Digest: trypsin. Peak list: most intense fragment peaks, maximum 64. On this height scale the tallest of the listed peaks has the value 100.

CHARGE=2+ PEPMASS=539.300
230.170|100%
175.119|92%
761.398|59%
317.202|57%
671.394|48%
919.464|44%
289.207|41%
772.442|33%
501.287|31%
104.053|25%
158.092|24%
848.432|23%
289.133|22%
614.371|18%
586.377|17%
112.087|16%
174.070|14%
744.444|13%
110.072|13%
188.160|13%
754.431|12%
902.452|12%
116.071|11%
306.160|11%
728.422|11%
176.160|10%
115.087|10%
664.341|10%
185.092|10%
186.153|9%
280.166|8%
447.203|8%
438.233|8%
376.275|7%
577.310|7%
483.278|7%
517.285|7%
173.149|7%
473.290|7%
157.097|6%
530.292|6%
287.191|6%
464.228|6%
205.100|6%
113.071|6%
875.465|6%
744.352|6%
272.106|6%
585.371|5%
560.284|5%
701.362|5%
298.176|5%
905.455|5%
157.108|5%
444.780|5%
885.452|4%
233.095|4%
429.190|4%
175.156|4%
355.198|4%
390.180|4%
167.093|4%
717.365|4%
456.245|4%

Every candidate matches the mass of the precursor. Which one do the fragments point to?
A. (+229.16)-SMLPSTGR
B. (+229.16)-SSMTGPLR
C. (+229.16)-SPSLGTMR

C, namely (+229.16)-SPSLGTMR. b and y ions matched: 3 for A, 3 for B and 11 for C.

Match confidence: 0.99
What each peak is: 104.053 immonium M, 112.087 immonium R-NH3, 157.097 internal PS-CO, 157.108 y1-H2O, 158.092 y1-NH3, 175.119 y1, 185.092 internal PS, 205.100 internal TM-CO, 230.170 cleaved tag, 233.095 internal TM, 280.166 internal PSL-H2O, 289.133 y2-NH3, 289.207 a1, 298.176 internal PSL, 306.160 y2, 317.202 b1, 355.198 internal PSLG, 390.180 y3-NH3, 447.203 y4-NH3, 456.245 internal PSLGT, 464.228 y4, 473.290 a3, 483.278 b3-H2O, 501.287 b3, 530.292 parent-H2O++, 560.284 y5-NH3, 577.310 y5, 586.377 a4, 614.371 b4, 664.341 y6, 671.394 b5, 744.444 a6, 754.431 b6-H2O, 761.398 y7, 772.442 b6